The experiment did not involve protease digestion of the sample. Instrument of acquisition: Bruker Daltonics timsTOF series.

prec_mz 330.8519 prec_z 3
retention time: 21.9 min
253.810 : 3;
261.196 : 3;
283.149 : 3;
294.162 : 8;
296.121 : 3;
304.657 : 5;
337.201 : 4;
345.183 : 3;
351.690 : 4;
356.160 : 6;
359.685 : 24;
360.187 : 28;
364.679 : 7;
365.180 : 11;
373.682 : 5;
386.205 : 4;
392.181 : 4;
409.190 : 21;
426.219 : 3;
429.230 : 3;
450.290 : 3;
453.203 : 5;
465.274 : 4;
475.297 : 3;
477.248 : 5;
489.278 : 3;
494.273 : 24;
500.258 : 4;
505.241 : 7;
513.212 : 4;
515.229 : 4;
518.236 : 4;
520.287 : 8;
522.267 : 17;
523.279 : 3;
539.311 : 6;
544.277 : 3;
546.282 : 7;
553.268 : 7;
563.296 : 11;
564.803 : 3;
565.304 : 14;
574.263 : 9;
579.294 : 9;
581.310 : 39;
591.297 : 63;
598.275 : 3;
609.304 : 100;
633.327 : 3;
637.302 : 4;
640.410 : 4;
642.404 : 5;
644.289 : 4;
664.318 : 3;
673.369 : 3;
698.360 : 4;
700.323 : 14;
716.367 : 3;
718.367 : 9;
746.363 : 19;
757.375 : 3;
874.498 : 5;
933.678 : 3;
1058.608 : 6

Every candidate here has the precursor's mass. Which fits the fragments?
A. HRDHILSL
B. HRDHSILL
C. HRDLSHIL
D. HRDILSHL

C - HRDLSHIL.

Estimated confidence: 98%
Fragment annotation: b5 at 609.304, b5-H2O at 591.297, a5 at 581.310, a4 at 494.273, b3 at 409.190, b6 at 746.363, b4 at 522.267, a6 at 718.367, b2 at 294.162, b6-H2O²⁺ at 364.679, b4-NH3 at 505.241, b6²⁺ at 373.682, int(DLSH) at 453.203, b4 M+1 at 523.279